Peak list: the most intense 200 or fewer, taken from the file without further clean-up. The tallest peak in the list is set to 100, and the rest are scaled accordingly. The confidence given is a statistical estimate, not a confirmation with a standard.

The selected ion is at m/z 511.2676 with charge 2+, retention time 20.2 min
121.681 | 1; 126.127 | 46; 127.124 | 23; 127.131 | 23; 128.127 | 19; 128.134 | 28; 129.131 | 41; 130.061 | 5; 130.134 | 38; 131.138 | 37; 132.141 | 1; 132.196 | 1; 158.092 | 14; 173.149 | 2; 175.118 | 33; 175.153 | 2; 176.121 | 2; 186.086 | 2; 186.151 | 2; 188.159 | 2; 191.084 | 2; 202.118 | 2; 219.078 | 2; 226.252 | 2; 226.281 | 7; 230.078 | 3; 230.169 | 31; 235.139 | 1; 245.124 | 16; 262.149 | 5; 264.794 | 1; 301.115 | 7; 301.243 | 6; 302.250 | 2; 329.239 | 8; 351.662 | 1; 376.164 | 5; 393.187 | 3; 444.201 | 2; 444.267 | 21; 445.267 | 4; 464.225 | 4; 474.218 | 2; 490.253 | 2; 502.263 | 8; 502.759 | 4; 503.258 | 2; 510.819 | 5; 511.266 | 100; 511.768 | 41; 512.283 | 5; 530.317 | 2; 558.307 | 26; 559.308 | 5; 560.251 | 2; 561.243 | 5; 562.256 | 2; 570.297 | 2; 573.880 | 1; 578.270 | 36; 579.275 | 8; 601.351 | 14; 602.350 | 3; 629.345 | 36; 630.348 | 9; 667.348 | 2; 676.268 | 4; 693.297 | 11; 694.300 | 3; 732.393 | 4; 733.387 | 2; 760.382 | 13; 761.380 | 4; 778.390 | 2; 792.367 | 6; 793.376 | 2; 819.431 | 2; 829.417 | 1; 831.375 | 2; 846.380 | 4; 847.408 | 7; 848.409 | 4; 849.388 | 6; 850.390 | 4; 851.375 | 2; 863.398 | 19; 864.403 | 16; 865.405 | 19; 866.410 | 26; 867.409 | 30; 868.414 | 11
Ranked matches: {"(+229.16)-VDNAMSR": "very strong, 99%"}
Mods: a TMT 6/10/11-plex tag on the N-terminus | Calculated monoisotopic mass: 1020.5225 Da | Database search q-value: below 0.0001 | Source protein: Retinoblastoma-associated protein (RB1, P06400) | Protein positions: 144-150 | Protein's organism: Homo sapiens
Ions assigned:
- 511.266: precursor++
- 126.127: reporter ion
- 511.768: precursor++ iso1
- 129.131: reporter ion
- 130.134: reporter ion
- 131.138: reporter ion
- 629.345: b4
- 578.270: y5
- 175.118: y1
- 230.169: whole tag
- 128.134: reporter ion
- 558.307: b3
- 127.131: reporter ion
- 127.124: reporter ion
- 444.267: b2
- 128.127: reporter ion
- 245.124: y2-NH3
- 158.092: y1-NH3
- 601.351: a4
- 760.382: b5
- 693.297: y6
- 630.348: b4 iso1
- 502.263: precursor-H2O++
- 329.239: b1
- 579.275: y5 iso1
- 847.408: b6
- 301.115: internal DNA
- 301.243: a1
- 561.243: y5-NH3
- 376.164: y3-NH3
- 262.149: y2
- 559.308: b3 iso1
- 732.393: a5
- 464.225: y4
- 761.380: b5 iso1
- 445.267: b2 iso1
- 676.268: y6-NH3
- 848.409: b6 iso1
- 602.350: a4 iso1
- 393.187: y3
- 230.078: internal DN
- 694.300: y6 iso1
- 186.086: internal NA
- 560.251: y5-H2O
- 530.317: a3
- 176.121: y1 iso1
- 219.078: internal MS
- 191.084: internal MS-CO
- 829.417: b6-H2O
- 132.141: reporter ion iso1

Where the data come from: Species of origin: Homo sapiens. Peptides were produced with trypsin as the protease. The mass spectrometer used was Orbitrap Fusion, with HCD as the fragmentation method.